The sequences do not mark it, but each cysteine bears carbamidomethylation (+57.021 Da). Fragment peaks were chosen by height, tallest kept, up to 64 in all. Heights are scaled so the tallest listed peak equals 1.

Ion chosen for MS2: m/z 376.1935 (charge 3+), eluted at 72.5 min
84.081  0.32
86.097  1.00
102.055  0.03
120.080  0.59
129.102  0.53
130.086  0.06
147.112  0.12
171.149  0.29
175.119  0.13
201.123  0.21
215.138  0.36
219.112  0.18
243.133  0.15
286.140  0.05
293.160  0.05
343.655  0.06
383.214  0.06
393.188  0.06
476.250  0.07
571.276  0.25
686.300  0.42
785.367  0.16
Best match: LEVVDGMHAR
Estimated confidence: 99%
Chemical formula: C47H79N15O15S
Share of listed intensity explained: 53%
Bonds covered: 6 of 9
Protein's organism: Pseudomonas putida
Precursor neutral mass: 1125.559 Da
Order not shown by the fragments: L1-E2, G6-M7, H8-A9
Peak annotations:
175.119: y1
383.214: y3
571.276: y5
286.140: y5 2+
686.300: y6
343.655: y6 2+
785.367: y7
393.188: y7 2+
243.133: b2
215.138: a2
86.097: L/I immonium
102.055: E immonium

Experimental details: Source species: Pseudomonas putida KT2440. Sample conditions: strain: PaW85 (KT2440 isogenic); material: whole cells; genotype: wild type; medium: M9 glucose + casamino acids; time: mid-log phase. The proteins had been digested by trypsin. For these measurements the instrument was LTQ Orbitrap XL.